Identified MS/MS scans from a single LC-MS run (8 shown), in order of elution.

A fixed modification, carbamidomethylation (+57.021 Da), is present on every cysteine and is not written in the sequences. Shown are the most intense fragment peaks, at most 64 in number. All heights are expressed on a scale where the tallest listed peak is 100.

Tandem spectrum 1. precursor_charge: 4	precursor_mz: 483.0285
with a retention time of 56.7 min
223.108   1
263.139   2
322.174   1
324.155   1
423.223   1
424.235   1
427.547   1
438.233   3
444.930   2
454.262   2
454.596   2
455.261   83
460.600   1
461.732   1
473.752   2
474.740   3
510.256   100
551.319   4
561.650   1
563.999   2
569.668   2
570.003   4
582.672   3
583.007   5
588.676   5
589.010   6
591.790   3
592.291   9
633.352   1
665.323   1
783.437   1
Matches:
1. VADRRVIVPGDSLKVTGF (0.90)
PTMs: none | Calculated monoisotopic mass: 1928.0843 Da | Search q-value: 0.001
Peak identities:
223.108   1 <y2+>
263.139   2 <?>
322.174   1 <?>
324.155   1 <y3+>
423.223   1 <y4+>
424.235   1 <b4-H2O+>
427.547   1 <?>
438.233   3 <?>
444.930   2 <?>
454.262   2 <?>
454.596   2 <?>
455.261   83 <?>
460.600   1 <?>
461.732   1 <?>
473.752   2 <?>
474.740   3 <?>
510.256   100 <?>
551.319   4 <y5+>
561.650   1 <?>
563.999   2 <?>
569.668   2 <b16+++>
570.003   4 <b16+++ 13C>
582.672   3 <?>
583.007   5 <?>
588.676   5 <b17+++>
589.010   6 <b17+++ 13C>
591.790   3 <?>
592.291   9 <?>
633.352   1 <b12++>
665.323   1 <?>
783.437   1 <?>

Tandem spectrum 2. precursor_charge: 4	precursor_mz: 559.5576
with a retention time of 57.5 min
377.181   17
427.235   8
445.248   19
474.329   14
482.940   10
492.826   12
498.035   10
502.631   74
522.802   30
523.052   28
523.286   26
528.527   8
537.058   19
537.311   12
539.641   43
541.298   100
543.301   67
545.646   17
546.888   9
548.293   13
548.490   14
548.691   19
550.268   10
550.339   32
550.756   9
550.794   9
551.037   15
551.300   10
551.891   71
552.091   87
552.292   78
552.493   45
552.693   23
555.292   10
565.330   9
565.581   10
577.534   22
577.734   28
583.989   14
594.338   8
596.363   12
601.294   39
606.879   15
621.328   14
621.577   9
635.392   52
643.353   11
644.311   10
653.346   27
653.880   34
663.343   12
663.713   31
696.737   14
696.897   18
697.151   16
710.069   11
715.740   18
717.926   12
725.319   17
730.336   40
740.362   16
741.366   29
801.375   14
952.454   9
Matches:
1. SIREDEAKDLVRGTRITLY (0.90)
PTMs: none | Calculated monoisotopic mass: 2234.2019 Da | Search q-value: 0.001 | Protein match: Heat shock protein 90C (HSP90C, Q66T67)
Peak identities:
377.181   17 <?>
427.235   8 <?>
445.248   19 <?>
474.329   14 <?>
482.940   10 <?>
492.826   12 <?>
498.035   10 <?>
502.631   74 <y13+++>
522.802   30 <?>
523.052   28 <?>
523.286   26 <?>
528.527   8 <?>
537.058   19 <?>
537.311   12 <?>
539.641   43 <?>
541.298   100 <?>
543.301   67 <?>
545.646   17 <y14+++>
546.888   9 <?>
548.293   13 <?>
548.490   14 <?>
548.691   19 <?>
550.268   10 <?>
550.339   32 <?>
550.756   9 <?>
550.794   9 <?>
551.037   15 <?>
551.300   10 <?>
551.891   71 <?>
552.091   87 <?>
552.292   78 <?>
552.493   45 <?>
552.693   23 <?>
555.292   10 <?>
565.330   9 <?>
565.581   10 <?>
577.534   22 <?>
577.734   28 <?>
583.989   14 <y15+++>
594.338   8 <?>
596.363   12 <y10++>
601.294   39 <b5+>
606.879   15 <?>
621.328   14 <?>
621.577   9 <?>
635.392   52 <?>
643.353   11 <?>
644.311   10 <?>
653.346   27 <?>
653.880   34 <y11++>
663.343   12 <?>
663.713   31 <?>
696.737   14 <?>
696.897   18 <?>
697.151   16 <?>
710.069   11 <?>
715.740   18 <?>
717.926   12 <y12++>
725.319   17 <?>
730.336   40 <b6+>
740.362   16 <?>
741.366   29 <?>
801.375   14 <b7+>
952.454   9 <?>

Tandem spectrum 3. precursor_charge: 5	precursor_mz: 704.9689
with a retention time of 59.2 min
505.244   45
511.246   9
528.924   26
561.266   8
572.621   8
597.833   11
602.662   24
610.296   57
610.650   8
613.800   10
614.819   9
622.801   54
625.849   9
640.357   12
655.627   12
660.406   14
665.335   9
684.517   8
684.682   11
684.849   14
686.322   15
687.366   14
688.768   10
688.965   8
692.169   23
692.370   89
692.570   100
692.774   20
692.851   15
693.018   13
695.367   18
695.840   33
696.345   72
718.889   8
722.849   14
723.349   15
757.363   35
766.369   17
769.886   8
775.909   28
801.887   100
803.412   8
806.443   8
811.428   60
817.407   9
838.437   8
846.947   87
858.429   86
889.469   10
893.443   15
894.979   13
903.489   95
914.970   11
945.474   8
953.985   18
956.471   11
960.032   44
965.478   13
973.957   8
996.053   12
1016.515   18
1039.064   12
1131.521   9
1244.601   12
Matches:
1. SAM[Oxidation]GRRSSELGAPQSAIIAANWKCSSKTLRSIA (0.90)
PTMs: oxidation on M3 | Calculated monoisotopic mass: 3519.8039 Da | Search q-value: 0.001 | Protein match: Fe-assimilating protein 1 (h43, Q9LD42)
Peak identities:
505.244   45 <?>
511.246   9 <b15+++>
528.924   26 <?>
561.266   8 <?>
572.621   8 <b17+++>
597.833   11 <?>
602.662   24 <y16+++>
610.296   57 <b12++>
610.650   8 <?>
613.800   10 <?>
614.819   9 <?>
622.801   54 <?>
625.849   9 <y11++>
640.357   12 <y17+++>
655.627   12 <?>
660.406   14 <y6+>
665.335   9 <?>
684.517   8 <?>
684.682   11 <?>
684.849   14 <?>
686.322   15 <?>
687.366   14 <?>
688.768   10 <?>
688.965   8 <?>
692.169   23 <p-CH4SO^5>
692.370   89 <p-CH4SO^5 13C>
692.570   100 <p-CH4SO^5 13C2>
692.774   20 <p-CH4SO^5 13C3>
692.851   15 <?>
693.018   13 <?>
695.367   18 <?>
695.840   33 <?>
696.345   72 <?>
718.889   8 <y12++>
722.849   14 <b14++>
723.349   15 <b14++ 13C>
757.363   35 <b15-H2O++>
766.369   17 <b15++>
769.886   8 <?>
775.909   28 <y13++>
801.887   100 <b16++>
803.412   8 <?>
806.443   8 <?>
811.428   60 <y14++>
817.407   9 <?>
838.437   8 <y15-NH3++>
846.947   87 <y15++>
858.429   86 <b17++>
889.469   10 <?>
893.443   15 <?>
894.979   13 <y16-NH3++>
903.489   95 <y16++>
914.970   11 <b18++>
945.474   8 <?>
953.985   18 <?>
956.471   11 <?>
960.032   44 <y17++>
965.478   13 <?>
973.957   8 <?>
996.053   12 <?>
1016.515   18 <?>
1039.064   12 <y19++>
1131.521   9 <b11-NH3+>
1244.601   12 <?>

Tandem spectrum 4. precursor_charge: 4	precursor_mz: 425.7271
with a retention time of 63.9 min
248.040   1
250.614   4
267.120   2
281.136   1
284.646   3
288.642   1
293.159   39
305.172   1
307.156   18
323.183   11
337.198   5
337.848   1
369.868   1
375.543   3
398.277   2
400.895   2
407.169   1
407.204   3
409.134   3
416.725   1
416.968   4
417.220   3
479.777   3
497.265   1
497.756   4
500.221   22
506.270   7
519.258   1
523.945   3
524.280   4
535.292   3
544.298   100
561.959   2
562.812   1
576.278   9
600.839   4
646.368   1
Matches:
1. NRNDIERILGDKAW (0.90)
PTMs: none | Calculated monoisotopic mass: 1698.8802 Da | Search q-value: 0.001 | Protein match: UDP-arabinopyranose mutase (EZY11, A2PZC2)
Peak identities:
248.040   1 <?>
250.614   4 <b4++>
267.120   2 <?>
281.136   1 <?>
284.646   3 <?>
288.642   1 <y5++>
293.159   39 <?>
305.172   1 <?>
307.156   18 <b5++>
323.183   11 <?>
337.198   5 <?>
337.848   1 <b8+++>
369.868   1 <?>
375.543   3 <b9+++>
398.277   2 <?>
400.895   2 <y10+++>
407.169   1 <?>
407.204   3 <?>
409.134   3 <?>
416.725   1 <?>
416.968   4 <?>
417.220   3 <?>
479.777   3 <y8++>
497.265   1 <b8-H2O++>
497.756   4 <b8-NH3++>
500.221   22 <b4+>
506.270   7 <b8++>
519.258   1 <y4+>
523.945   3 <?>
524.280   4 <?>
535.292   3 <y9-H2O++>
544.298   100 <y9++>
561.959   2 <?>
562.812   1 <b9++>
576.278   9 <y5+>
600.839   4 <y10++>
646.368   1 <?>

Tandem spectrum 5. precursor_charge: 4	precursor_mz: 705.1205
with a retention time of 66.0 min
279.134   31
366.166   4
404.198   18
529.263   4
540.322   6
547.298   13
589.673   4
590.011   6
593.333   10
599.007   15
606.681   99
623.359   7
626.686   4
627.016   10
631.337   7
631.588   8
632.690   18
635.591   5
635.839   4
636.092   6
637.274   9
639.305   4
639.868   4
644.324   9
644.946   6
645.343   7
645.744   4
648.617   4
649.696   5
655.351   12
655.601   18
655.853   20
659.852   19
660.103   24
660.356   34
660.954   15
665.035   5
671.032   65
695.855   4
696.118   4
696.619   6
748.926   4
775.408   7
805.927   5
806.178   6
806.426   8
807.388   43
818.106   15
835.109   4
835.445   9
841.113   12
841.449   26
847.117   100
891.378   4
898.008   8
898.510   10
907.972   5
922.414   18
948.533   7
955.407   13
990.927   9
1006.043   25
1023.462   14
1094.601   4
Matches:
1. RDLLVGKDDLTKAAANITDPTDKSPY (0.90)
PTMs: none | Calculated monoisotopic mass: 2816.4556 Da | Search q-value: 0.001 | Protein match: Uncharacterized protein (CHLRE_06g283800v5, A0A2K3DPU1)
Peak identities:
279.134   31 <y2+>
366.166   4 <y3+>
404.198   18 <y7++>
529.263   4 <PTDKS internal>
540.322   6 <?>
547.298   13 <?>
589.673   4 <?>
590.011   6 <?>
593.333   10 <?>
599.007   15 <b17+++>
606.681   99 <?>
623.359   7 <?>
626.686   4 <?>
627.016   10 <?>
631.337   7 <?>
631.588   8 <?>
632.690   18 <b18+++>
635.591   5 <?>
635.839   4 <?>
636.092   6 <?>
637.274   9 <?>
639.305   4 <?>
639.868   4 <?>
644.324   9 <?>
644.946   6 <?>
645.343   7 <?>
645.744   4 <?>
648.617   4 <?>
649.696   5 <?>
655.351   12 <?>
655.601   18 <?>
655.853   20 <?>
659.852   19 <?>
660.103   24 <?>
660.356   34 <?>
660.954   15 <?>
665.035   5 <?>
671.032   65 <b19+++>
695.855   4 <?>
696.118   4 <?>
696.619   6 <?>
748.926   4 <b14++>
775.408   7 <b22+++>
805.927   5 <?>
806.178   6 <?>
806.426   8 <?>
807.388   43 <y7+>
818.106   15 <b23+++>
835.109   4 <?>
835.445   9 <?>
841.113   12 <?>
841.449   26 <?>
847.117   100 <b24+++>
891.378   4 <?>
898.008   8 <b17++>
898.510   10 <b17++ 13C>
907.972   5 <?>
922.414   18 <y8+>
948.533   7 <b18++>
955.407   13 <?>
990.927   9 <?>
1006.043   25 <b19++>
1023.462   14 <y9+>
1094.601   4 <?>

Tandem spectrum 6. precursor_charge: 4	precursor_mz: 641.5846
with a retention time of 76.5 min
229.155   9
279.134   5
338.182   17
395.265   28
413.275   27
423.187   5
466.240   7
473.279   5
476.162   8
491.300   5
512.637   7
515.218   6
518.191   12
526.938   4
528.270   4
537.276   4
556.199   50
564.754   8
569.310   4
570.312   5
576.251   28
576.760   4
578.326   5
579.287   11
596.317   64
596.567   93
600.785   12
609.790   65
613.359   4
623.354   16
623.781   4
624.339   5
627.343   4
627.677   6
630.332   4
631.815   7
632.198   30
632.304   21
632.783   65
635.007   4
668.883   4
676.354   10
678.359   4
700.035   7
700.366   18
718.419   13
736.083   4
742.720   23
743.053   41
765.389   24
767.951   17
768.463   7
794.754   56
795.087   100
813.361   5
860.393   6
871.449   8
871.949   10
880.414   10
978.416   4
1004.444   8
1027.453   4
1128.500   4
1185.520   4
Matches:
1. VRPKDLATIIGGDVVSEEM[Oxidation]AQRY (0.90)
PTMs: oxidation on M19 | Calculated monoisotopic mass: 2562.3112 Da | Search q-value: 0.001 | Protein match: Uncharacterized protein (CHLRE_06g280650v5, A8J209)
Peak identities:
229.155   9 <?>
279.134   5 <?>
338.182   17 <y2+>
395.265   28 <?>
413.275   27 <?>
423.187   5 <?>
466.240   7 <y3+>
473.279   5 <?>
476.162   8 <?>
491.300   5 <?>
512.637   7 <?>
515.218   6 <y8++>
518.191   12 <?>
526.938   4 <?>
528.270   4 <?>
537.276   4 <y4+>
556.199   50 <?>
564.754   8 <y9++>
569.310   4 <?>
570.312   5 <?>
576.251   28 <?>
576.760   4 <?>
578.326   5 <?>
579.287   11 <?>
596.317   64 <?>
596.567   93 <?>
600.785   12 <?>
609.790   65 <?>
613.359   4 <?>
623.354   16 <?>
623.781   4 <?>
624.339   5 <?>
627.343   4 <b18+++>
627.677   6 <b18+++ 13C>
630.332   4 <?>
631.815   7 <?>
632.198   30 <?>
632.304   21 <?>
632.783   65 <?>
635.007   4 <?>
668.883   4 <b13++>
676.354   10 <b19+++>
678.359   4 <?>
700.035   7 <b20+++>
700.366   18 <b20+++ 13C>
718.419   13 <b14++>
736.083   4 <?>
742.720   23 <b21+++>
743.053   41 <b21+++ 13C>
765.389   24 <?>
767.951   17 <b15++>
768.463   7 <?>
794.754   56 <b22+++>
795.087   100 <b22+++ 13C>
813.361   5 <y6+>
860.393   6 <?>
871.449   8 <?>
871.949   10 <?>
880.414   10 <?>
978.416   4 <?>
1004.444   8 <?>
1027.453   4 <?>
1128.500   4 <y9+>
1185.520   4 <?>

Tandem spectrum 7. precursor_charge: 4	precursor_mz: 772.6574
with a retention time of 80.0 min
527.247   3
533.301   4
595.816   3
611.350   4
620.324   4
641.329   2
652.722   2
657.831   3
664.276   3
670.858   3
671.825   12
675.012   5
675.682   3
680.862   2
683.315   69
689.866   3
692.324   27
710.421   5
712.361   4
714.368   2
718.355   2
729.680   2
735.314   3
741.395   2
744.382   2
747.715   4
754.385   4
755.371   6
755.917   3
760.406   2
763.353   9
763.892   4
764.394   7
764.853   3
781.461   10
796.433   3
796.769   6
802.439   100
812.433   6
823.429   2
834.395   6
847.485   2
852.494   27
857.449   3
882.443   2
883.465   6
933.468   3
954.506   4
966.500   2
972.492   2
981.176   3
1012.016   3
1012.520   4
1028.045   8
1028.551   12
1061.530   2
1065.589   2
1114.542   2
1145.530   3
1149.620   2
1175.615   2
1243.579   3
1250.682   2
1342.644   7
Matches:
1. RYFTDPAERESVKKSIDAFVKSVTGEK (0.90)
PTMs: none | Calculated monoisotopic mass: 3086.6037 Da | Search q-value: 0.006 | Protein match: Cyanobacterial aminoacyl-tRNA synthetase CAAD domain-containing protein (CHLRE_10g433950v5, A8IAW5)
Peak identities:
527.247   3 <?>
533.301   4 <y5+>
595.816   3 <?>
611.350   4 <?>
620.324   4 <y6+>
641.329   2 <?>
652.722   2 <?>
657.831   3 <?>
664.276   3 <?>
670.858   3 <?>
671.825   12 <?>
675.012   5 <b17+++>
675.682   3 <?>
680.862   2 <?>
683.315   69 <b5+>
689.866   3 <?>
692.324   27 <?>
710.421   5 <?>
712.361   4 <?>
714.368   2 <?>
718.355   2 <?>
729.680   2 <?>
735.314   3 <?>
741.395   2 <?>
744.382   2 <?>
747.715   4 <b19+++>
754.385   4 <?>
755.371   6 <?>
755.917   3 <?>
760.406   2 <?>
763.353   9 <?>
763.892   4 <?>
764.394   7 <?>
764.853   3 <?>
781.461   10 <?>
796.433   3 <?>
796.769   6 <?>
802.439   100 <y22+++>
812.433   6 <?>
823.429   2 <b21+++>
834.395   6 <?>
847.485   2 <y8+>
852.494   27 <?>
857.449   3 <?>
882.443   2 <?>
883.465   6 <?>
933.468   3 <?>
954.506   4 <b16++>
966.500   2 <?>
972.492   2 <?>
981.176   3 <b26+++>
1012.016   3 <b17++>
1012.520   4 <b17++ 13C>
1028.045   8 <?>
1028.551   12 <?>
1061.530   2 <?>
1065.589   2 <y10+>
1114.542   2 <?>
1145.530   3 <?>
1149.620   2 <?>
1175.615   2 <?>
1243.579   3 <?>
1250.682   2 <?>
1342.644   7 <?>

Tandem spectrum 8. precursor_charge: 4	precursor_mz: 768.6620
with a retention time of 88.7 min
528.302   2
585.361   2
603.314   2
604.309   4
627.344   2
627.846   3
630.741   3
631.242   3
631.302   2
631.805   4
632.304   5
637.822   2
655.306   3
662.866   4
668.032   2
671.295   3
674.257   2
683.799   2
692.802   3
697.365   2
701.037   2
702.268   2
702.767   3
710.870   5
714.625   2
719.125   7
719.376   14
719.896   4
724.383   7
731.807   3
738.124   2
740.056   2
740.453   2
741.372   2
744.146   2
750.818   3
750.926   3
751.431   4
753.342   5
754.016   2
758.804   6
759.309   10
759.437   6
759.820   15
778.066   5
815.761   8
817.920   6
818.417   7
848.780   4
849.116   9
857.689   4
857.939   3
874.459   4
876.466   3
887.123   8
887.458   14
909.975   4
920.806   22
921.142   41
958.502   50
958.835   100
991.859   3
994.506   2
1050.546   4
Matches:
1. VVITDVIDQNRALVDFPEQERRVVNF (0.90)
PTMs: none | Calculated monoisotopic mass: 3070.6200 Da | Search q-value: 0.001 | Protein match: Large ribosomal subunit protein eL14 domain-containing protein (CHLRE_17g701200v5, A8IQE3)
Peak identities:
528.302   2 <b5+>
585.361   2 <?>
603.314   2 <?>
604.309   4 <?>
627.344   2 <b11++>
627.846   3 <b11++ 13C>
630.741   3 <?>
631.242   3 <?>
631.302   2 <?>
631.805   4 <?>
632.304   5 <?>
637.822   2 <?>
655.306   3 <?>
662.866   4 <b12++>
668.032   2 <?>
671.295   3 <?>
674.257   2 <?>
683.799   2 <?>
692.802   3 <?>
697.365   2 <?>
701.037   2 <?>
702.268   2 <?>
702.767   3 <?>
710.870   5 <y11++>
714.625   2 <?>
719.125   7 <y24++++>
719.376   14 <y24++++ 13C>
719.896   4 <?>
724.383   7 <?>
731.807   3 <?>
738.124   2 <?>
740.056   2 <?>
740.453   2 <b7+>
741.372   2 <?>
744.146   2 <?>
750.818   3 <?>
750.926   3 <?>
751.431   4 <?>
753.342   5 <?>
754.016   2 <?>
758.804   6 <?>
759.309   10 <?>
759.437   6 <?>
759.820   15 <?>
778.066   5 <y19+++>
815.761   8 <y20+++>
817.920   6 <y13++>
818.417   7 <y13++ 13C>
848.780   4 <y21+++>
849.116   9 <y21+++ 13C>
857.689   4 <?>
857.939   3 <?>
874.459   4 <y14++>
876.466   3 <?>
887.123   8 <y22+++>
887.458   14 <y22+++ 13C>
909.975   4 <y15++>
920.806   22 <y23+++>
921.142   41 <y23+++ 13C>
958.502   50 <y24+++>
958.835   100 <y24+++ 13C>
991.859   3 <?>
994.506   2 <?>
1050.546   4 <?>

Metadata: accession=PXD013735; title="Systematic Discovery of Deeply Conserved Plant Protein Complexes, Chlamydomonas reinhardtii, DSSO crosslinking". The sample was obtained from Chlamydomonas reinhardtii. Experimental condition: run type: fraction series; strain: UTEX 90; material: whole-cell native extract; treatment: DSSO crosslinking (0.5 mM, 1 hour); extract: size exclusion chromatography fraction of native extract; fraction: SEC fraction 15. The protease used was chymotrypsin. Fragment spectra were generated by CID and measured on Orbitrap Fusion Lumos.